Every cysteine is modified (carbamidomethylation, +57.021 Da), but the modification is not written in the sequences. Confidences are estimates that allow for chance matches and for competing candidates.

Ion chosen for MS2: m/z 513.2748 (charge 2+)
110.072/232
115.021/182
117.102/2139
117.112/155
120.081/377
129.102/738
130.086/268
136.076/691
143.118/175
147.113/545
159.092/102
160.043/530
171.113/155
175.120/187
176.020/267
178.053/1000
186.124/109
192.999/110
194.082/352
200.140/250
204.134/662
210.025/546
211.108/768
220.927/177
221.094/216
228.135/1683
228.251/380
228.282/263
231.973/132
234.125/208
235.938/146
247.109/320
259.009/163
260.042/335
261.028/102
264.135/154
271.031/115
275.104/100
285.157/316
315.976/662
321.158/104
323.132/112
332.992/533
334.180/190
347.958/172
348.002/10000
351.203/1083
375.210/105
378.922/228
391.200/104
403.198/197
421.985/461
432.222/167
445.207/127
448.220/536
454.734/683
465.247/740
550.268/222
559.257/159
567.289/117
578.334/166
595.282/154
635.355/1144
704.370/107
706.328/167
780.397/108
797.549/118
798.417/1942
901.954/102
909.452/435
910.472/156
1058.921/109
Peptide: VQYGLNFGK (confidence 99%)
Mods: none; Elemental formula: C48H72N12O13; Calculated monoisotopic mass: 1024.5342 Da; Precursor error: +0.8 ppm; Share of listed intensity explained: 35%; Bond coverage: 7 of 8; Neutral mass: 1024.535 Da; Order not shown by the fragments: V1-Q2
Fragment annotation: 120.08 immonium F, 129.10 y1-H2O, 130.09 y1-NH3, 136.08 immonium Y, 147.11 y1, 186.12 y2-H2O, 200.14 a2, 204.13 y2, 211.11 b2-NH3, 228.14 b2, 285.16 int GLN, 334.18 y3-NH3, 351.20 y3, 391.20 b3, 432.22 int GLNF, 448.22 b4, 465.25 y4, 578.33 y5, 635.36 y6, 798.42 y7, 909.45 y8-NH3

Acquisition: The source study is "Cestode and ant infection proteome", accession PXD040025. Sample origin: Temnothorax nylanderi. Digest: trypsin. The peptide ions were fragmented by HCD; the mass spectrometer was Q Exactive HF.